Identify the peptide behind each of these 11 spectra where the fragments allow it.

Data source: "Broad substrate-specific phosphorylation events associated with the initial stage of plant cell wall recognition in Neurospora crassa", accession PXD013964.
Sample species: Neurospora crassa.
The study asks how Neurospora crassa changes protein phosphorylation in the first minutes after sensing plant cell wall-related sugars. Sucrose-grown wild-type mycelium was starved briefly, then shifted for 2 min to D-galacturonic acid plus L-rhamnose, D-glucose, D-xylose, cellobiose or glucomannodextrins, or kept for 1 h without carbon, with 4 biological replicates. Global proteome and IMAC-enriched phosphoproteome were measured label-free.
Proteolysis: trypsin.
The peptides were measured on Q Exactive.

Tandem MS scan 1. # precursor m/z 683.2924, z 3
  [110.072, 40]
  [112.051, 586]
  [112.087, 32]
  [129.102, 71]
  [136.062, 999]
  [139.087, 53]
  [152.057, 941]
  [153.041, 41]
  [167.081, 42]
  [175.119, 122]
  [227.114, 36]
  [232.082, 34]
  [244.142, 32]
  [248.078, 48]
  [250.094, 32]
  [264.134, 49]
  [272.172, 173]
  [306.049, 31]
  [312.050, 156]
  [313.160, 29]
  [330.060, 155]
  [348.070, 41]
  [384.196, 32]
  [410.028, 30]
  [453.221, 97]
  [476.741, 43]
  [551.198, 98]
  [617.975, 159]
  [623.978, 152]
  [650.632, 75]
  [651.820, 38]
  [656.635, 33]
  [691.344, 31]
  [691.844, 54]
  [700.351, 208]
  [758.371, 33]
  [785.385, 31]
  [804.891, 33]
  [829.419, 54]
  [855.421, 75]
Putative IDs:
1. SRS[Phospho]AS[Phospho]PPASGVAGEESSRR (fair, 80%)
Fragment ions:
112.087,Imm-R-NH3
175.119,y1
227.114,b2-NH3
244.142,b2
313.160,b3-H3PO4
384.196,b4-H3PO4
551.198,b5-H3PO4
650.632,parent-H3PO4^3
651.820,y13^2
691.344,y14-H2O^2
691.844,y14-NH3^2
700.351,y14^2

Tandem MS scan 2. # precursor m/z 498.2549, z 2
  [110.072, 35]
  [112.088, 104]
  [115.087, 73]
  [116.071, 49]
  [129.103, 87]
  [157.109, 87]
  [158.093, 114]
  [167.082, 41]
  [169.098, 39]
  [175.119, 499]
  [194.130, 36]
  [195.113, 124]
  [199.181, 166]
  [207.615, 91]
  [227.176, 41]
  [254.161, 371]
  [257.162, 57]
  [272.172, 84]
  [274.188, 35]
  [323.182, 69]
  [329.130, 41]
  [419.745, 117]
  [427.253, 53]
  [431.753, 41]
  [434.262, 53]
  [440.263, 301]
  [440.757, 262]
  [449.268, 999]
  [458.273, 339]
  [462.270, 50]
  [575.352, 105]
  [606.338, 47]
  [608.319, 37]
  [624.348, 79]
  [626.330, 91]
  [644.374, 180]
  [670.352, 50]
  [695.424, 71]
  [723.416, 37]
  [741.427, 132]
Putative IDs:
1. RPS[Phospho]LSTVR (firm, 99%)
Explained intensity: 55%; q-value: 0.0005; Stretches of unproven order: R1-P2, S5-T6
Fragment ions:
112.088,Imm-R-NH3
157.109,y1-H2O
158.093,y1-NH3
175.119,y1
254.161,b2
257.162,y2-NH3
274.188,y2
323.182,b3-H3PO4
449.268,parent-H3PO4^2
462.270,y4
575.352,y5
624.348,b6-H3PO4
644.374,y6-H3PO4
723.416,b7-H3PO4
741.427,y7-H3PO4

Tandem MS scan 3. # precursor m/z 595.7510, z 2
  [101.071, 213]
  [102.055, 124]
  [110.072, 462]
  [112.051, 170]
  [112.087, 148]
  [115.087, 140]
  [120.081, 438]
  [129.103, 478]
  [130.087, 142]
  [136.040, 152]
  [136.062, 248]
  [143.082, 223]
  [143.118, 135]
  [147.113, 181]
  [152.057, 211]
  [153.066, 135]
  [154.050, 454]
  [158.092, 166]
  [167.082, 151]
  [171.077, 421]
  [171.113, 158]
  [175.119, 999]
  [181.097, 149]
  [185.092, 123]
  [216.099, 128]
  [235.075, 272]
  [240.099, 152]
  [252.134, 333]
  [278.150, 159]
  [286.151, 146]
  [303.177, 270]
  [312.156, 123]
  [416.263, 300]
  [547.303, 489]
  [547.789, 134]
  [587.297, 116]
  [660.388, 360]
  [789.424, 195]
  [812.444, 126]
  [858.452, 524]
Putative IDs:
1. SM[Oxidation]S[Phospho]ELMLQR (firm, 98%)
Explained intensity: 46%; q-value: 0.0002; Stretches of unproven order: S1-M2
Fragment ions:
101.071,Imm-Q
102.055,Imm-E
112.087,Imm-R-NH3
158.092,y1-NH3
171.077,b2-CH4SO
175.119,y1
235.075,b2
286.151,y2-NH3
303.177,y2
416.263,y3
547.303,y4
660.388,y5
789.424,y6
858.452,y7-H3PO4

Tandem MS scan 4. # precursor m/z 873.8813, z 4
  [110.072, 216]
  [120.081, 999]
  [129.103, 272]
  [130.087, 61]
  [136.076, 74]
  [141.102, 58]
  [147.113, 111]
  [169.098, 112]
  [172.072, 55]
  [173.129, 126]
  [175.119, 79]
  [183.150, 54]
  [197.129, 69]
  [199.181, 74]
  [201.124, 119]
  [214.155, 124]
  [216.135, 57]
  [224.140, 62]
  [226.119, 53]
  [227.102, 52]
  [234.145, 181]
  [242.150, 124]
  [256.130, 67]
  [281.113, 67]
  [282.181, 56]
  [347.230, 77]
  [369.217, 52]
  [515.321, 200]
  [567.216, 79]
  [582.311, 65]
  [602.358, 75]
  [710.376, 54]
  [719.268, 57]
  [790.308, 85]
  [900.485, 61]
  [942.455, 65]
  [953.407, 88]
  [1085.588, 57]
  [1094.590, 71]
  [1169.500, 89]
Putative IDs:
1. GNDSVSHANAFSLLADAGDHPGS[Phospho]PPSAS[Phospho]ASPALSK (speculative, 20%)
2. GNDSVSHANAFSLLADAGDHPGS[Phospho]PPS[Phospho]ASASPALSK (speculative, 15%)
3. GNDSVSHANAFSLLADAGDHPGS[Phospho]PPSASAS[Phospho]PALSK (speculative, 15%)
4. GNDSVSHANAFS[Phospho]LLADAGDHPGSPPSAS[Phospho]ASPALSK (speculative, 10%)
Fragment ions (top candidate):
110.072,Imm-H
120.081,Imm-F
129.103,y1-H2O
130.087,y1-NH3
141.102,internal PA-CO
147.113,y1
169.098,internal PA
172.072,b2
201.124,y4-NH3^2
216.135,y2-H2O
234.145,y2
256.130,internal PSA
282.181,internal PAL
347.230,y3
369.217,internal SPAL
515.321,y5
602.358,y6
900.485,y10-H3PO4
953.407,b10
1094.590,y12-H3PO4
1169.500,b12-H2O

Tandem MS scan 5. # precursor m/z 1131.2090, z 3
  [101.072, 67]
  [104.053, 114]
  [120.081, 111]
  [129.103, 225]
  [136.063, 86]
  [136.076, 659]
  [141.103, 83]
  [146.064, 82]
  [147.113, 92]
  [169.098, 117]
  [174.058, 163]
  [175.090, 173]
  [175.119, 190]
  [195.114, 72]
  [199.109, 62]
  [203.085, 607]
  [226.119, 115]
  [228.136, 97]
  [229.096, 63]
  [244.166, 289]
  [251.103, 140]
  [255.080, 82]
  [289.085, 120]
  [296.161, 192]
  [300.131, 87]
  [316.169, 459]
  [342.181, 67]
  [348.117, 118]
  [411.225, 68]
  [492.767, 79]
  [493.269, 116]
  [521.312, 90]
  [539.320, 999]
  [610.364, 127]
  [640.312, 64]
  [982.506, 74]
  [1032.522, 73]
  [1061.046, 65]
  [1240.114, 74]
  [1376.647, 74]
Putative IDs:
1. MAILNNASGSVDAS[Phospho]PSVSRASTEEVEVAPPTPK (speculative, 35%)
2. MAILNNASGSVDASPSVSRAST[Phospho]EEVEVAPPTPK (speculative, 20%)
3. MAILNNASGSVDASPSVSRAS[Phospho]TEEVEVAPPTPK (speculative, 15%)
4. MAILNNASGSVDASPSVS[Phospho]RASTEEVEVAPPTPK (speculative, 10%)
Fragment ions (top candidate):
104.053,Imm-M
129.103,y1-H2O
141.103,internal AP-CO
147.113,y1
169.098,internal AP
175.090,a2
195.114,internal PP
199.109,internal PT
203.085,b2
228.136,internal LN
244.166,y2
296.161,internal PPT
300.131,internal NNA
316.169,b3
411.225,y8-NH3^2
521.312,y5-H2O
539.320,y5
640.312,b6-NH3
982.506,y19-NH3^2
1061.046,y21-H3PO4^2
1240.114,y25-H3PO4^2

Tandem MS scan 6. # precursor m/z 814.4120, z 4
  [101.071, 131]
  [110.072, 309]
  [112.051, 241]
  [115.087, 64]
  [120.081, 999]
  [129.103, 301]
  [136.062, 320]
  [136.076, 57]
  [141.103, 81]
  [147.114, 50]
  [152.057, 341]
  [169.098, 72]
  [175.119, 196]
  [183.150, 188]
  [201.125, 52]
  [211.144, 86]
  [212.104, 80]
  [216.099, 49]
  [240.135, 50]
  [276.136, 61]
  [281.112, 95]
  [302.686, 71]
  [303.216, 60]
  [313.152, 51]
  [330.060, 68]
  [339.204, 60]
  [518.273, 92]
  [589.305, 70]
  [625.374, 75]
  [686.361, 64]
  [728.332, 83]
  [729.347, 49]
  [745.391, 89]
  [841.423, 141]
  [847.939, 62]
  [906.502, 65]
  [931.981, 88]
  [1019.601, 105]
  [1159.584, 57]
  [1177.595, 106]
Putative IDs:
1. KLAPNTPPSLFQPAPSHIT[Phospho]PPHTPTEDRK (fair, 65%)
2. KLAPNTPPSLFQPAPS[Phospho]HITPPHTPTEDRK (speculative, 25%)
Fragment ions (top candidate):
101.071,Imm-Q
110.072,Imm-H
120.081,Imm-F
129.103,y1-H2O
141.103,internal AP-CO
147.114,y1
169.098,internal AP
201.125,internal SL
212.104,internal PN
216.099,internal NT
276.136,internal FQ
303.216,y2
313.152,internal PNT
589.305,y10^2
625.374,b6
745.391,y6
847.939,y15-H3PO4^2
906.502,b9
931.981,y17-H3PO4^2
1019.601,b10
1159.584,y10-H2O
1177.595,y10

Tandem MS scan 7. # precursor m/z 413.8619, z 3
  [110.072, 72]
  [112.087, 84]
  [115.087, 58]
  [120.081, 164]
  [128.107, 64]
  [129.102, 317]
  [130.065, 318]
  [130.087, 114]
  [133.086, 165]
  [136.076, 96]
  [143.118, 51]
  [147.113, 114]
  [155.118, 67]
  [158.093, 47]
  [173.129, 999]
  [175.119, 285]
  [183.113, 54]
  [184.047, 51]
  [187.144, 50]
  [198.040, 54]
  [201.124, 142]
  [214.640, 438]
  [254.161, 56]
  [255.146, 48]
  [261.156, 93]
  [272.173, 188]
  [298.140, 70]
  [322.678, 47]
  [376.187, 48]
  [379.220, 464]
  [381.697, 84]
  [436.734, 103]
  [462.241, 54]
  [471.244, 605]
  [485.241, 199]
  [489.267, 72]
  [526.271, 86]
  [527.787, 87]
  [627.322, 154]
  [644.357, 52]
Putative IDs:
1. SLS[Phospho]DLTDRPR (firm, 99%)
Explained intensity: 62%; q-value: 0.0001; Stretches of unproven order: S1-L2, T6-D7
Fragment ions:
112.087,Imm-R-NH3
158.093,y1-NH3
173.129,a2
175.119,y1
183.113,b2-H2O
201.124,b2
214.640,y3^2
254.161,y2-H2O
255.146,y2-NH3
272.173,y2
322.678,y5^2
379.220,y6^2
436.734,y7^2
471.244,y8-H3PO4^2
526.271,y4-NH3
527.787,y9-H3PO4^2
627.322,y5-NH3

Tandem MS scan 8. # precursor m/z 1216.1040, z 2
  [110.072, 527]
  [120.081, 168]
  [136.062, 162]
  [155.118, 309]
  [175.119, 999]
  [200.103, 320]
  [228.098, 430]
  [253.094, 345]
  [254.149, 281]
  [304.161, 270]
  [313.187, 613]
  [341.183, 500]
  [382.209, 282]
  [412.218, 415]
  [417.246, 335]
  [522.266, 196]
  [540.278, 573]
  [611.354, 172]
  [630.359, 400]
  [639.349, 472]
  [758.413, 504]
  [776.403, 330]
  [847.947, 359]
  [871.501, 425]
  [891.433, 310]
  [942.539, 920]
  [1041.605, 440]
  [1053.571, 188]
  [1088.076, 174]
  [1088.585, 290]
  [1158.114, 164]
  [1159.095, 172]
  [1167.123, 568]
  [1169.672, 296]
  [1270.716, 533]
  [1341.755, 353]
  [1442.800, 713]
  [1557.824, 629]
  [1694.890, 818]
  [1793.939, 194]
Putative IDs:
1. SAS[Phospho]IAQVHDTATQVALQNVIER (firm, 98%)
Explained intensity: 88%; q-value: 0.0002; Stretches of unproven order: S1-S3, I4-Q6, N18-V19
Fragment ions:
110.072,Imm-H
175.119,y1
200.103,internal AQ
228.098,b3-H3PO4
253.094,internal HD
304.161,y2
313.187,internal IAQ
341.183,b4-H3PO4
412.218,b5-H3PO4
417.246,y3
540.278,b6-H3PO4
630.359,y5
639.349,b7-H3PO4
758.413,y6
776.403,b8-H3PO4
847.947,y15^2
871.501,y7
891.433,b9-H3PO4
942.539,y8
1041.605,y9
1053.571,y19^2
1088.076,y20-H3PO4^2
1088.585,y20-H3PO4^2 M+1
1167.123,parent-H3PO4^2
1169.672,y10
1270.716,y11
1341.755,y12
1442.800,y13
1557.824,y14
1694.890,y15
1793.939,y16

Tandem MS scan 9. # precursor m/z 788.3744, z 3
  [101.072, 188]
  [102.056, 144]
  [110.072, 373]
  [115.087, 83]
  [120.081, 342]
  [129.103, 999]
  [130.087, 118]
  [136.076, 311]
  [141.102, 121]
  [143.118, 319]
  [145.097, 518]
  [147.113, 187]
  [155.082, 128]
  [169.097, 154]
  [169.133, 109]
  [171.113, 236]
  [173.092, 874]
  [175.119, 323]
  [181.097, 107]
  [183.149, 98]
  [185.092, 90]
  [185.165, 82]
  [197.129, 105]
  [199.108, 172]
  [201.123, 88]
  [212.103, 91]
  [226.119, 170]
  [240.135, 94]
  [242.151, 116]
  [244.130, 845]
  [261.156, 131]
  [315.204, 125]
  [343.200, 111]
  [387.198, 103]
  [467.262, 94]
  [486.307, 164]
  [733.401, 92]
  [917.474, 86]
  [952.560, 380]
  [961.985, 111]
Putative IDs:
1. TAAVAES[Phospho]DDEDVKPGPSKPNKK (good, 90%)
Explained intensity: 65%; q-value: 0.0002; Stretches of unproven order: T1-A2, A5-K13, P14-K18, P19-K21
Fragment ions:
102.056,Imm-E
129.103,y1-H2O
130.087,y1-NH3
143.118,internal AV-CO
145.097,a2
147.113,y1
155.082,b2-H2O
171.113,internal AV
173.092,b2
185.092,internal PS
212.103,internal PN
226.119,b3-H2O
242.151,internal AAV
244.130,b3
315.204,a4
343.200,b4
467.262,internal PGPSK
486.307,y4
952.560,y9
961.985,y18-H3PO4^2

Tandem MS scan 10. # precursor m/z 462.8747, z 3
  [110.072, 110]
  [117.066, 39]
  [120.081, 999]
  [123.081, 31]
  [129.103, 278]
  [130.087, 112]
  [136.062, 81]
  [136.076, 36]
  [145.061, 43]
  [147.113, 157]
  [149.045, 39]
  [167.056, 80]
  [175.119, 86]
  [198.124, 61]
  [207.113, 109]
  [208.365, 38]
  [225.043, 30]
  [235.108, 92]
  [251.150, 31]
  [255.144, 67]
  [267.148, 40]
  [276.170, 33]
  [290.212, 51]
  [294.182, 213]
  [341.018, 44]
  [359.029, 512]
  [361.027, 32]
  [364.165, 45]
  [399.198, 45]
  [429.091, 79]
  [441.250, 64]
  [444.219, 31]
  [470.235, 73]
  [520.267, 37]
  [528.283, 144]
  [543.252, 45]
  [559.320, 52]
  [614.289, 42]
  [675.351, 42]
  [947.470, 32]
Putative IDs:
1. SGS[Phospho]KSGGAFSFFK (fair, 65%)
2. SGSKS[Phospho]GGAFSFFK (speculative, 25%)
3. S[Phospho]GSKSGGAFSFFK (speculative, 10%)
Fragment ions (top candidate):
117.066,a2
120.081,Imm-F
129.103,y1-H2O
130.087,y1-NH3
145.061,b2
147.113,y1
207.113,internal FS-CO
235.108,internal FS
276.170,y2-H2O
294.182,y2
441.250,y3
528.283,y4
543.252,b7-H3PO4
614.289,b8-H3PO4
675.351,y5
947.470,y9

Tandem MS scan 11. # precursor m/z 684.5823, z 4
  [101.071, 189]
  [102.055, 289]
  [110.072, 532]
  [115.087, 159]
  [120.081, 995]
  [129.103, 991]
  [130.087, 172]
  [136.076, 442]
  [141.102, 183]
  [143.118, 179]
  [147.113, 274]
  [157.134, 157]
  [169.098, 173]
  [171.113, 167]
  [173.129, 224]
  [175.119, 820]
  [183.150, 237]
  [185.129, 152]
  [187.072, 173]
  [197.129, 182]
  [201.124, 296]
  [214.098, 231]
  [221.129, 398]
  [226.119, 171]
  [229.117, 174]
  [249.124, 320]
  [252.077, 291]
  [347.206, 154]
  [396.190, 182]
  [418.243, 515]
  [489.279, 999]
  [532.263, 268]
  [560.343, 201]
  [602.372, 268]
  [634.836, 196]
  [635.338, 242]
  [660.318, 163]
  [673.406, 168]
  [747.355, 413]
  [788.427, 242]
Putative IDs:
1. TFFMKS[Phospho]QTHLTTTTELDALAATAR (speculative, 25%)
2. TFFMKSQTHLT[Phospho]TTTELDALAATAR (speculative, 15%)
3. TFFMKSQT[Phospho]HLTTTTELDALAATAR (speculative, 15%)
4. TFFMKSQTHLTT[Phospho]TTELDALAATAR (speculative, 10%)
Fragment ions (top candidate):
101.071,Imm-Q
102.055,Imm-E
110.072,Imm-H
120.081,Imm-F
157.134,internal AL-CO
175.119,y1
185.129,internal AL
187.072,internal DA
201.124,internal LD-CO
221.129,a2
229.117,internal LD
249.124,b2
347.206,y3
396.190,b3
418.243,y4
489.279,y5
602.372,y6
673.406,y7
788.427,y8